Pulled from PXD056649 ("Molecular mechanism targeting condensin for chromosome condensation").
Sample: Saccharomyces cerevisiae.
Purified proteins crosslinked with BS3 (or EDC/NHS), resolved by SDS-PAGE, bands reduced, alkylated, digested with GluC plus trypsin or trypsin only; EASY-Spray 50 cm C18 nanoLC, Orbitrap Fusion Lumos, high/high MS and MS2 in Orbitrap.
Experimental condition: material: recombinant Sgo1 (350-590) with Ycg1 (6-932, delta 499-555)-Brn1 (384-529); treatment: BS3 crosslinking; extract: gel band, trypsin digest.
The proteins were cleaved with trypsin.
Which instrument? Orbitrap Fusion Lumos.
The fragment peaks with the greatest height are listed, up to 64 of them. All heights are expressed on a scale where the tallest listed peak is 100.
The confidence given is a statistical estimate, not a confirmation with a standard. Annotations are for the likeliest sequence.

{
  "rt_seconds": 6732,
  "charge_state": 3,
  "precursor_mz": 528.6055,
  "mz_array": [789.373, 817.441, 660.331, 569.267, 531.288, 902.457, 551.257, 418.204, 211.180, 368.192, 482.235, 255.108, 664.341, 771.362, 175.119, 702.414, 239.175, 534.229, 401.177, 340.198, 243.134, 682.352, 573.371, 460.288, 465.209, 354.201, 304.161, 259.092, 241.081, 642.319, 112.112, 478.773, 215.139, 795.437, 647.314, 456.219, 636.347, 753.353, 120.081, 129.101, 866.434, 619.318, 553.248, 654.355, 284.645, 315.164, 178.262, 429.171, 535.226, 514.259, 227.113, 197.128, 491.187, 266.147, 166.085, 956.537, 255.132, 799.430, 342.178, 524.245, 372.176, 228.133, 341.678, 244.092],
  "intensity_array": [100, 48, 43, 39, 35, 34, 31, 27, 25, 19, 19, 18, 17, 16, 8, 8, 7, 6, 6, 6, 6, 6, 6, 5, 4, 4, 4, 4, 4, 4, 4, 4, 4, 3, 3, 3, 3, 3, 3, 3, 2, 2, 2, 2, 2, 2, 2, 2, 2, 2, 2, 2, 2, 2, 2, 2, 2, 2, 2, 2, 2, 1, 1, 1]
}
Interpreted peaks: 789.373 y6, 660.331 y5, 569.267 b5, 531.288 y4, 902.457 y7, 551.257 b5-H2O, 418.204 y3, 368.192 b3, 482.235 b4, 255.108 b2, 664.341 b6-H2O, 771.362 y6-H2O, 175.119 y1, 401.177 y3-NH3, 340.198 a3, 243.134 internal IE, 682.352 b6, 465.209 b4-NH3, 304.161 y2, 259.092 internal EE, 241.081 internal EE-H2O, 642.319 y5-H2O, 215.139 internal IE-CO, 795.437 b7, 654.355 a6, 315.164 internal LNS, 514.259 y4-NH3, 227.113 a2, 266.147 y4^2, 342.178 internal NLN, 372.176 internal IEE, 228.133 internal NL, 244.092 internal NE
Sequence: [+26.0157]-NNLNSLIEEINER
Est. probability: 90%
Backbone bonds with an ion: 11 of 12 | Protein: Condensin complex subunit 3 (YCG1, Q06680) | Protein's organism: Saccharomyces cerevisiae